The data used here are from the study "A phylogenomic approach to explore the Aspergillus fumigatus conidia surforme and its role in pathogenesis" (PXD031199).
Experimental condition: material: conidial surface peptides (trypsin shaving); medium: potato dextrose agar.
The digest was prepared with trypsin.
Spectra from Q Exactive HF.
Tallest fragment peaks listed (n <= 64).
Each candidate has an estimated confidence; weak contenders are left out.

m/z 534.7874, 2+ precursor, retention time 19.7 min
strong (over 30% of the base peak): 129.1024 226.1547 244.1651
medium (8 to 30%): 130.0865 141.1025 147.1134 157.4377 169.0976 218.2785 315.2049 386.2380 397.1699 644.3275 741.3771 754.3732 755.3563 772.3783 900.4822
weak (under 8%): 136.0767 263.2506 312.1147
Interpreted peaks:
147.11 → y1 +K
244.17 → y2 +P
315.20 → y3 +A
386.24 → y4 +A
644.33 → y6 +EE
772.38 → y7 +Q
900.48 → y8 +K
169.10 → b2 +AP
754.37 → b7
129.10 → y1-H2O
130.09 → y1-NH3
226.15 → y2-H2O
755.36 → y7-NH3
141.10 → a2
Ranking:
1. APKQEEAAPK: 99%
Theoretical neutral mass: 1067.5611 Da | Precursor mass error: -0.8 ppm | Explained intensity: 86% | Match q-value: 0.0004 | Measured neutral mass: 1067.560 Da | Order taken from the database: A1-P2